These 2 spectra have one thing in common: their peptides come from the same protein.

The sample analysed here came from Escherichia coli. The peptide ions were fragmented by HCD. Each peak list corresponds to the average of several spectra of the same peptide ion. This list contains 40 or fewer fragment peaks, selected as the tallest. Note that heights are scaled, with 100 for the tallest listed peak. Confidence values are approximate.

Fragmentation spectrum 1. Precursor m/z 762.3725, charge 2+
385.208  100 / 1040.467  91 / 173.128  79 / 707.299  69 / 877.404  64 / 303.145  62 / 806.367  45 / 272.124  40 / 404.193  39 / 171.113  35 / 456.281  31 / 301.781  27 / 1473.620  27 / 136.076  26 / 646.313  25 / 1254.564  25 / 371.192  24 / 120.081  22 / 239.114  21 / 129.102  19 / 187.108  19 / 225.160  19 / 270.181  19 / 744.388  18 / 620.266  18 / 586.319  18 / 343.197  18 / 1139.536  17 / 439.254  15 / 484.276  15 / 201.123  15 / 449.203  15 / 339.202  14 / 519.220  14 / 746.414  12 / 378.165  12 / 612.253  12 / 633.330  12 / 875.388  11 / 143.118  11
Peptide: LGVDVYAVSTDTHF
Conf.: secure, 99%
Annotated peaks: y2 (303.145) | y3 (404.193) | y4 (519.220) | y5 (620.266) | y6 (707.299) | y7 (806.367) | y8 (877.404) | y9 (1040.467) | y10 (1139.536) | y11 (1254.564) | b2 (171.113) | b3 (270.181) | b4 (385.208) | b5 (484.276) | a2 (143.118) | a5 (456.281) | int VS (187.108) | int TH (239.114) | int GVD (272.124) | int GVDV (371.192) | int DVY (378.165) | int DVYA (449.203) | F immonium (120.081) | Y immonium (136.076)

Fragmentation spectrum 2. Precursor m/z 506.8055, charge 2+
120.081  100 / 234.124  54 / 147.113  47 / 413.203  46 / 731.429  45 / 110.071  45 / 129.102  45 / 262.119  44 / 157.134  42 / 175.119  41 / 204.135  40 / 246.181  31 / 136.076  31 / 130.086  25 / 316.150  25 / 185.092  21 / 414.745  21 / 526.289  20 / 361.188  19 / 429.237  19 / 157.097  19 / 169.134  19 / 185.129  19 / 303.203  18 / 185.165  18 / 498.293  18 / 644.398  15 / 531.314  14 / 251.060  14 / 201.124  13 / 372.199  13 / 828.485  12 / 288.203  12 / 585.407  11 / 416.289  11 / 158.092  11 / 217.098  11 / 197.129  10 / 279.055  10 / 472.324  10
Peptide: LAPSLDLVGK
Conf.: secure, 99%
Annotated peaks: y1 (147.113) | y2 (204.135) | y3 (303.203) | y4 (416.289) | y5 (531.314) | y6 (644.398) | y7 (731.429) | y8 (828.485) | y8 2+ (414.745) | b2 (185.129) | y1-H2O (129.102) | y1-NH3 (130.086) | a2 (157.134) | prec-NH3 2+ (498.293) | int SLD (316.150) | int PSLD (413.203) | int SLDL (429.237) | int PSLDL (526.289)

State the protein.
Alkyl hydroperoxide reductase C (ahpC, P0AE08).

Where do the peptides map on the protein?
LGVDVYAVSTDTHF (64-77), LAPSLDLVGK (177-186).

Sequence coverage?
The covered part amounts to 24 of 187 residues (13%).